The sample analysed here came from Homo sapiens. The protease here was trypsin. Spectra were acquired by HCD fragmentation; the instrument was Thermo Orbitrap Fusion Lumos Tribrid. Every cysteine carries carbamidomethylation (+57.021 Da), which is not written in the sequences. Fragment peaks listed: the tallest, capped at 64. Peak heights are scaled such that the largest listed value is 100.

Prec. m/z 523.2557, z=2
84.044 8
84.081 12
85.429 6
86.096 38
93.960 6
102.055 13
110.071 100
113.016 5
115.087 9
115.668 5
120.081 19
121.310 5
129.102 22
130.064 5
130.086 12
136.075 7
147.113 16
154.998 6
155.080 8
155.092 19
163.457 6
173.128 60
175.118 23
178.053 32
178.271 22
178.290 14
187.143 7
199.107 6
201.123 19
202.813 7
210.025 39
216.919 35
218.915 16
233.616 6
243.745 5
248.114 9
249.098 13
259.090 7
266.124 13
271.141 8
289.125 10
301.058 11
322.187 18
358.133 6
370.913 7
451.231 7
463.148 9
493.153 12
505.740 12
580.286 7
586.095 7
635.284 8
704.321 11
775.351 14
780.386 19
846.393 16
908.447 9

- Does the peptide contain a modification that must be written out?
  No, none to report.

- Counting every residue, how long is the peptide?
  Number of residues: 8.

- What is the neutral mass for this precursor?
  The neutral mass is 1044.497 Da, from (m/z − 1.00728) × 2.

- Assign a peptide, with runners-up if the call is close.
  HQSIEEFR
Posterior probability: 98%
Could also be: none found

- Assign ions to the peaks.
  175.12: y1 | 322.19: y2 | 451.23: y3 | 780.39: y6 | 908.45: y7 | 266.12: b2 | 248.11: b2-H2O | 249.10: b2-NH3 | 84.04: imm. E-H2O | 86.10: imm. L/I | 102.06: imm. E | 110.07: imm. H | 120.08: imm. F